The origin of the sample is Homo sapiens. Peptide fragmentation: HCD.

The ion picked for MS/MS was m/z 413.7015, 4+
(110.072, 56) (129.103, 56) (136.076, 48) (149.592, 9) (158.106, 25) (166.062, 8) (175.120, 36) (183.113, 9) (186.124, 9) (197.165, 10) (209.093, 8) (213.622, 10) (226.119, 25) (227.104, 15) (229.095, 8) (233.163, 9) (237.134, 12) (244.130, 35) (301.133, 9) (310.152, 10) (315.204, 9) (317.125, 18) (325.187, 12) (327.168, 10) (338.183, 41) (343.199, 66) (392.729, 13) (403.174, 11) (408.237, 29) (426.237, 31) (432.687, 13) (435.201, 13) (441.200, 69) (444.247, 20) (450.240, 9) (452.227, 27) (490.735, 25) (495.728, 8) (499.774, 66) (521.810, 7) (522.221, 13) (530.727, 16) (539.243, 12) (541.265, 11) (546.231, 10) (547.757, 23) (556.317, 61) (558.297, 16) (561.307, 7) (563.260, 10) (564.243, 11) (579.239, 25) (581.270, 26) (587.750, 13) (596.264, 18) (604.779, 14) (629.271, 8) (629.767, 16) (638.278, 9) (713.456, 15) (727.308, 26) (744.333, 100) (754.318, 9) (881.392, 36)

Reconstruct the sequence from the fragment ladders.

In neutral form, the 4+ precursor at m/z 413.7015 has a mass of 1650.777 Da.

y series, read from the C-terminus, beginning at water plus a proton (19.018):
y1 175.120: +156.102 = R
y2 338.183: +163.063 = Y
y3 452.227: +114.044 = N
y4 581.270: +129.043 = E
y5 744.333: +163.063 = Y
y6 881.392: +137.059 = H
From the last y ion to the intact peptide (MH+): 770.39 = unidentified residues

b ladder, read from the N-terminal end, beginning with a proton (1.007):
b2 244.130: +243.123 = possibly D + K, or R + S
b3 343.199: +99.069 = V
b4 444.247: +101.048 = T

Given the precursor mass, the b ion at 444.247 and the y ion at 881.392 break bonds that are 327.15 apart: unidentified residues

So far the sequence reads <gap 243.123>VT<gap 327.15>HYENYR, with masses in place of the unread parts.

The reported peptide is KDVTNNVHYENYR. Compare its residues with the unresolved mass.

243.123 Da is KD, whose residues add up to 243.122.
327.15 Da is NNV, whose residues add up to 327.154.
Its calculated mass is 1650.775 Da, and the precursor gives 1650.777.

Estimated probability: 0.99
Ions assigned: Imm-H at 110.072; Imm-Y at 136.076; y1 at 175.120; b4-H2O++ at 213.622; b2-H2O at 226.119; b2-NH3 at 227.104; internal NN at 229.095; internal VH at 237.134; b2 at 244.130; internal HY at 301.133; a3 at 315.204; b3-H2O at 325.187; y2 at 338.183; b3 at 343.199; b4-H2O at 426.237; y6-NH3++ at 432.687; y3-NH3 at 435.201; y6++ at 441.200; b4 at 444.247; y3 at 452.227; y7++ at 490.735; y8-NH3++ at 539.243; b5-NH3 at 541.265; y8++ at 547.757; y4-H2O at 563.260; y4-NH3 at 564.243; y4 at 581.270; y9-NH3++ at 596.264; y9++ at 604.779; y5-NH3 at 727.308; y5 at 744.333; y6 at 881.392